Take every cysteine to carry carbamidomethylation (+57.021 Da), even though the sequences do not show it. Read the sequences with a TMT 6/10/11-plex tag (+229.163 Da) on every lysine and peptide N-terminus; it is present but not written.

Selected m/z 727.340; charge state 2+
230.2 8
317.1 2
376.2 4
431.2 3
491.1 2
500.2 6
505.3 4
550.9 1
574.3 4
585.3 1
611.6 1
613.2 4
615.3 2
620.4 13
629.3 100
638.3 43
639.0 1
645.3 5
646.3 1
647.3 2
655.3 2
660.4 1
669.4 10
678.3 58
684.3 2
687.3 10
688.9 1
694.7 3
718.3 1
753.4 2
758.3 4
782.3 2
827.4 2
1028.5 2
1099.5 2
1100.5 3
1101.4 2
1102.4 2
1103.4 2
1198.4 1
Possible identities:
1. SNS[Phospho]LAS[Phospho]EK: secure, 98%
Mods: phosphorylation on S3 and phosphorylation on S6
Intensity explained: 30%
Cleavages seen: 3 of 7
Protein's organism: Homo sapiens
Precursor neutral mass: 1452.665 Da
Order not fixed by the main ion series: S1-N2, S3-S6
Annotated peaks:
376.2,y1
505.3,y2
431.2,b2
574.3,y3-H3PO4
655.3,y3-NH3
645.3,y4-H3PO4
758.3,y5-H3PO4
500.2,b3-H3PO4
613.2,b4-H3PO4
684.3,b5-H3PO4
678.3,p-H3PO4^2+
646.3,y4-H3PO4 isotope

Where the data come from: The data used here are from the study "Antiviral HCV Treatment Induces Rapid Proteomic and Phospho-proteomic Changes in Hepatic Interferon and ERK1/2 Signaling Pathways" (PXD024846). Sample: Homo sapiens. Sample details: material: liver biopsy; clinical group: chronic hepatitis C virus infection; treatment: before and after direct-acting antiviral therapy mixed in TMT plex. What were the spectra measured on? Orbitrap Fusion. Fragment masses are of low resolution, good to about 0.5 m/z.